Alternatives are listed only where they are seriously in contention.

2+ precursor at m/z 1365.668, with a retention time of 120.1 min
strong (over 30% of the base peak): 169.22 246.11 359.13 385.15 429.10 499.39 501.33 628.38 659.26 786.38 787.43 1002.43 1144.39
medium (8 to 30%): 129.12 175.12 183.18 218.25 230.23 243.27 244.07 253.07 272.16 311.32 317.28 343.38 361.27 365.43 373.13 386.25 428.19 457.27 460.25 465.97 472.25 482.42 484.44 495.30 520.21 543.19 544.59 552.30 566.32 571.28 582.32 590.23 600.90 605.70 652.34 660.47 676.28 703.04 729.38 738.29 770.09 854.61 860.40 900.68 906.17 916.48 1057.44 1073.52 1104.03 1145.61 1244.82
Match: NMITGAAQ(+0.98)MDGAILVVAATDGPMPQTR
Estimated confidence: very weak
Observed mass: 2729.321 Da
What each peak is: 175.12 (y1); 246.11 (b2); 359.13 (b3); 460.25 (b4); 501.33 (y4); 571.28 (b6-NH3); 659.26 (b7); 729.38 (y6); 786.38 (y7); 787.43 (y7 13C); 1002.43 (y9); 1073.52 (y10); 1144.39 (y11 or b12-H2O)

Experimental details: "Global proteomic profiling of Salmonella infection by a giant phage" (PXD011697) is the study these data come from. The sample was taken from Salmonella phage SPN3US. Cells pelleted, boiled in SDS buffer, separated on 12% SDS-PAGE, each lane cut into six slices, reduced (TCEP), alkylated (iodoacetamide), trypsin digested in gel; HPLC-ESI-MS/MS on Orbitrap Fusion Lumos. The sample: material: cells; medium: M9CA medium with glucose. Digested with trypsin. Mass spectrometer: Orbitrap Fusion Lumos. Fragment masses are of low resolution, good to about 0.5 m/z.